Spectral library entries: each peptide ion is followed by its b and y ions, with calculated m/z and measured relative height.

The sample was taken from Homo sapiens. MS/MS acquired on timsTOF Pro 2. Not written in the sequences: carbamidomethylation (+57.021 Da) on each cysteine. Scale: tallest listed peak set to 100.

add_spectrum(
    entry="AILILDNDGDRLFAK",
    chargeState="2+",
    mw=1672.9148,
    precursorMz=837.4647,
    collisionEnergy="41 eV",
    peaks=[(298.213, 100.0, "b3+"), (365.218, 38.3, "y3+"), (411.297, 68.3, "b4+"), (524.381, 35.0, "b5+"), (634.404, 63.3, "y5+"), (806.452, 50.0, "y7+"), (1035.522, 20.0, "y9+"), (1150.549, 21.7, "y10+"), (1263.633, 55.0, "y11+"), (1376.717, 35.0, "y12+"), (1456.779, 18.3, "b13+"), (1489.801, 41.7, "y13+")]
)

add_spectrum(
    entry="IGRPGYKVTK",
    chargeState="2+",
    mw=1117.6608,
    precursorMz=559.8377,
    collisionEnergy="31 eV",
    peaks=[(248.160, 100.0, "y2+"), (327.214, 16.2, "b3+"), (347.229, 36.8, "y3+"), (644.352, 100.0, "b6+"), (772.446, 16.2, "b7+"), (792.461, 79.4, "y7+"), (871.515, 29.4, "b8+"), (972.562, 29.4, "b9+")]
)

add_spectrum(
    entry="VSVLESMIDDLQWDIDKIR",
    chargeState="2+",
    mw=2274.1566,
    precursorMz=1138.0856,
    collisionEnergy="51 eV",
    peaks=[(416.298, 16.7, "y3+"), (531.325, 18.3, "y4+"), (644.409, 33.3, "y5+"), (759.436, 18.3, "y6+"), (859.459, 16.7, "b8+"), (1073.574, 16.7, "y8+"), (1416.712, 40.0, "y11+"), (1660.836, 100.0, "y13+")]
)

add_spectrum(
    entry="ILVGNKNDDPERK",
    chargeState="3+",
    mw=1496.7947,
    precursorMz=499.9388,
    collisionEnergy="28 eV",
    peaks=[(303.214, 29.5, "y2+"), (322.672, 13.8, "y5++"), (432.257, 24.1, "y3+"), (437.207, 11.6, "y7++"), (485.254, 23.2, "b9++"), (529.309, 100.0, "y4+"), (558.276, 19.2, "y9++"), (586.786, 37.1, "y10++"), (598.301, 14.7, "b11++"), (636.321, 15.6, "y11++"), (644.336, 25.4, "y5+"), (692.863, 35.3, "y12++"), (759.363, 27.7, "y6+"), (854.473, 14.3, "b8+"), (873.406, 10.3, "y7+"), (1115.544, 4.5, "y9+"), (1172.565, 4.9, "y10+")]
)

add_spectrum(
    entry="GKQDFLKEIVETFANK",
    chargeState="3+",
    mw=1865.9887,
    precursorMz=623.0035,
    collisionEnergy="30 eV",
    peaks=[(261.156, 51.7, "y2+"), (314.182, 57.1, "b3+"), (332.193, 39.6, "y3+"), (429.209, 43.9, "b4+"), (473.753, 100.0, "b8++"), (479.261, 12.1, "y4+"), (530.295, 50.5, "b9++"), (576.278, 41.7, "b5+"), (580.309, 23.1, "y5+"), (589.824, 26.4, "y10++"), (646.366, 41.7, "y11++"), (689.362, 25.3, "b6+"), (694.875, 26.4, "b12++"), (709.352, 41.7, "y6+"), (719.901, 46.1, "y12++"), (768.409, 64.8, "b13++"), (808.420, 89.0, "y7+"), (817.457, 13.2, "b7+"), (841.443, 78.0, "y14++"), (921.504, 76.9, "y8+"), (946.499, 23.1, "b8+"), (1050.547, 27.5, "y9+"), (1059.583, 11.0, "b9+"), (1178.642, 12.1, "y10+")]
)

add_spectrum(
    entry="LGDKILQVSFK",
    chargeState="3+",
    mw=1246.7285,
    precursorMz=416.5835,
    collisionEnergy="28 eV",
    peaks=[(294.181, 15.6, "y2+"), (381.213, 54.5, "y3+"), (414.235, 55.9, "b4+"), (480.282, 74.0, "y4+"), (527.319, 100.0, "b5+"), (721.424, 14.3, "y6+")]
)

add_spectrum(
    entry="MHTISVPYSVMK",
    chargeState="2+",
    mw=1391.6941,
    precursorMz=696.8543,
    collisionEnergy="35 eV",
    peaks=[(269.107, 100.0, "b2+"), (278.153, 27.0, "y2+"), (370.154, 66.4, "b3+"), (464.254, 21.9, "y4+"), (483.238, 7.3, "b4+"), (570.270, 16.8, "b5+"), (627.317, 16.8, "y5+"), (669.339, 37.2, "b6+"), (724.370, 81.7, "y6+"), (823.438, 14.6, "y7+"), (910.470, 34.3, "y8+"), (1023.554, 19.7, "y9+"), (1115.555, 7.3, "b10+"), (1124.602, 29.9, "y10+")]
)

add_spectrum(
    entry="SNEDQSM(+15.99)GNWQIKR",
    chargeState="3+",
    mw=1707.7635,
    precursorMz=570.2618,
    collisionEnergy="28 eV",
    peaks=[(202.082, 25.0, "b2+"), (303.214, 75.0, "y2+"), (331.125, 25.0, "b3+"), (416.298, 48.8, "y3+"), (446.152, 11.9, "b4+"), (451.254, 79.8, "y7++"), (524.771, 75.0, "y8++"), (544.357, 39.3, "y4+"), (568.287, 100.0, "y9++"), (574.210, 11.9, "b5+"), (632.317, 54.8, "y10++"), (689.830, 69.0, "y11++"), (730.436, 11.9, "y5+"), (754.352, 27.4, "y12++"), (844.479, 25.0, "y6+"), (901.500, 67.9, "y7+"), (1048.536, 14.3, "y8+")]
)

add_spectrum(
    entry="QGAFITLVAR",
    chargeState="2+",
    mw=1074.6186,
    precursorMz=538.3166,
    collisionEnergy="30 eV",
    peaks=[(246.156, 10.2, "y2+"), (257.124, 11.2, "b3+"), (345.224, 22.4, "y3+"), (404.193, 67.3, "b4+"), (458.309, 27.5, "y4+"), (559.356, 100.0, "y5+"), (672.440, 28.6, "y6+"), (819.509, 20.4, "y7+"), (890.546, 68.4, "y8+"), (947.567, 39.8, "y9+")]
)

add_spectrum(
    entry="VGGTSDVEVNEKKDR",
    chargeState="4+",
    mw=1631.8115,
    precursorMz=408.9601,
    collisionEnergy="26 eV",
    peaks=[(315.166, 80.7, "b4+"), (338.193, 90.3, "y5++"), (395.214, 75.8, "y6++"), (418.241, 16.1, "y3+"), (444.749, 37.1, "y7++"), (509.270, 91.9, "y8++"), (517.225, 16.1, "b6+"), (546.336, 53.2, "y4+"), (558.804, 16.1, "y9++"), (608.296, 64.5, "b12++"), (616.318, 16.1, "y10++"), (675.378, 79.1, "y5+"), (767.379, 40.3, "y14++"), (789.421, 72.6, "y6+"), (888.490, 100.0, "y7+"), (1017.532, 33.9, "y8+")]
)

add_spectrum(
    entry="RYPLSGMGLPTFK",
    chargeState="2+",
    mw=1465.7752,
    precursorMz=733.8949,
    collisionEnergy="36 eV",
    peaks=[(492.282, 89.3, "y4+"), (662.387, 78.6, "y6+"), (805.403, 46.4, "b7+"), (862.424, 78.6, "b8+"), (937.481, 96.4, "y9+"), (975.508, 100.0, "b9+"), (1147.618, 82.1, "y11+"), (1173.609, 75.0, "b11+"), (1320.677, 42.8, "b12+")]
)

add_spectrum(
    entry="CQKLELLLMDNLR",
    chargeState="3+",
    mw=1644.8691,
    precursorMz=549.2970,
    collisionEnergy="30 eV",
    peaks=[(330.163, 62.1, "b5++"), (402.246, 82.8, "y3+"), (517.273, 79.3, "y4+"), (648.313, 62.1, "y5+"), (659.318, 17.2, "b5+"), (761.397, 100.0, "y6+"), (772.402, 75.9, "b6+"), (885.486, 17.2, "b7+")]
)

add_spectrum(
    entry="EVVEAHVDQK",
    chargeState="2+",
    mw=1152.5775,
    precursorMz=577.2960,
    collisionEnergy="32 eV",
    peaks=[(229.118, 83.9, "b2+"), (390.198, 76.8, "y3+"), (489.267, 78.6, "y4+"), (528.266, 21.4, "b5+"), (626.326, 82.1, "y5+"), (697.363, 17.9, "y6+"), (826.405, 100.0, "y7+"), (925.474, 17.9, "y8+")]
)

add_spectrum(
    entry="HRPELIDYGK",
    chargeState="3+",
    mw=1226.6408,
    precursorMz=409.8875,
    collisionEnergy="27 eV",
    peaks=[(260.635, 97.7, "b4++"), (294.167, 46.0, "b2+"), (317.177, 60.9, "b5++"), (367.198, 97.7, "y3+"), (373.719, 40.2, "b6++"), (391.220, 74.7, "b3+"), (431.233, 100.0, "b7++"), (482.225, 11.5, "y4+"), (520.263, 97.7, "b4+"), (595.309, 51.7, "y5+"), (633.347, 40.2, "b5+"), (746.431, 23.0, "b6+"), (861.458, 29.9, "b7+")]
)